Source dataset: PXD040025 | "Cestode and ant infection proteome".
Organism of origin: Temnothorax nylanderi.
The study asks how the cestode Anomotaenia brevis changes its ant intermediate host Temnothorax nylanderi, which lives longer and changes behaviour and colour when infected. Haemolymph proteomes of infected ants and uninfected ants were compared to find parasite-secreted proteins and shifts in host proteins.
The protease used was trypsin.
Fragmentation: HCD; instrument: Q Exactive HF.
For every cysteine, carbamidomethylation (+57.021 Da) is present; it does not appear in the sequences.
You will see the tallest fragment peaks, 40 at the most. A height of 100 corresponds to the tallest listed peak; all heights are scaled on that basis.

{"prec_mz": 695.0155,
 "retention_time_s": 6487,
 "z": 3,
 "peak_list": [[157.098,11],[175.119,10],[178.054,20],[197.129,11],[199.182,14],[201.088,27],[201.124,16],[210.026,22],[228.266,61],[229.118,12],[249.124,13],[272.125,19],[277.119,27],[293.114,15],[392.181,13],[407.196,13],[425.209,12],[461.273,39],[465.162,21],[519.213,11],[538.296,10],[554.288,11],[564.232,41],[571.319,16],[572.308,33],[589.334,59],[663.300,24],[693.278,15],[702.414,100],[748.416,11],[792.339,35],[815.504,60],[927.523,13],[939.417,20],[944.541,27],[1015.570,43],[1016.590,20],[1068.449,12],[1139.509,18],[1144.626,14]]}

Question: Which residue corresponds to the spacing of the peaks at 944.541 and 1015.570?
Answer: Between the peaks lies a gap of 71.029, matching alanine (A), for which the residue mass is 71.037.

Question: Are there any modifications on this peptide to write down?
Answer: No modifications to list.

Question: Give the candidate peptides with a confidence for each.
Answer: VGDYEVEFEAELLQNSIK [confident]

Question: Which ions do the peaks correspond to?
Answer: 702.414 = y6; 815.504 = y7; 589.334 = y5; 1015.570 = y9; 564.232 = b5; 461.273 = y4; 792.339 = b7; 572.308 = y5-NH3; 277.119 = internal EF; 944.541 = y8; 201.088 = internal EA; 663.300 = b6; 465.162 = internal GDYE; 939.417 = b8; 272.125 = b3; 1139.509 = b10; 571.319 = y5-H2O; 201.124 = internal SI; 293.114 = internal YE; 1144.626 = y10; 392.181 = internal YEV; 249.124 = internal EF-CO; 927.523 = y8-NH3; 229.118 = internal EV; 1068.449 = b9; 157.098 = b2